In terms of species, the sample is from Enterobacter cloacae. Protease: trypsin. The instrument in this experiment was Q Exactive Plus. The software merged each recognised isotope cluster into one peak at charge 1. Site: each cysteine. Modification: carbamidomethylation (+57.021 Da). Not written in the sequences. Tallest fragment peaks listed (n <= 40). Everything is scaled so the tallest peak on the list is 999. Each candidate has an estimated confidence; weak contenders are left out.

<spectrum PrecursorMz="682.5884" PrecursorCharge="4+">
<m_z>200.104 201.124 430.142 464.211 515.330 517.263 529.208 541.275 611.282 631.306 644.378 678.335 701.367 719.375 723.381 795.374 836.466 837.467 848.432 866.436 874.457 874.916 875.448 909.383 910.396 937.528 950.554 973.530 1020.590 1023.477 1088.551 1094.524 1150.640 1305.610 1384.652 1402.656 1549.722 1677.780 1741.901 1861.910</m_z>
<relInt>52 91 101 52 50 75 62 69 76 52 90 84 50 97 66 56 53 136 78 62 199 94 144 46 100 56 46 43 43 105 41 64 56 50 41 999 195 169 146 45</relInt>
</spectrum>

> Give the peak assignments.
541.275 -> y4, 678.335 -> y5 +H, 874.457 -> y7 +PV, 973.530 -> y8 +V, 1088.551 -> y9 +D, 1305.610 -> y11 +GC, 1402.656 -> y12 +P, 1549.722 -> y13 +F, 1677.780 -> y15 +GA, 874.916 -> y16++ +A, 1861.910 -> y17 +I, 201.124 -> b2 +TV, 719.375 -> b7, 866.436 -> b8 +F, 1384.652 -> y12-H2O, 701.367 -> b7-H2O, 848.432 -> b8-H2O, 200.104 -> int. AQ, 430.142 -> int. PGCD, 529.208 -> int. PGCDV

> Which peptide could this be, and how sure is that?
TVATAQFFIAGAFPGCDVPVHHQEK
How sure: high, 99%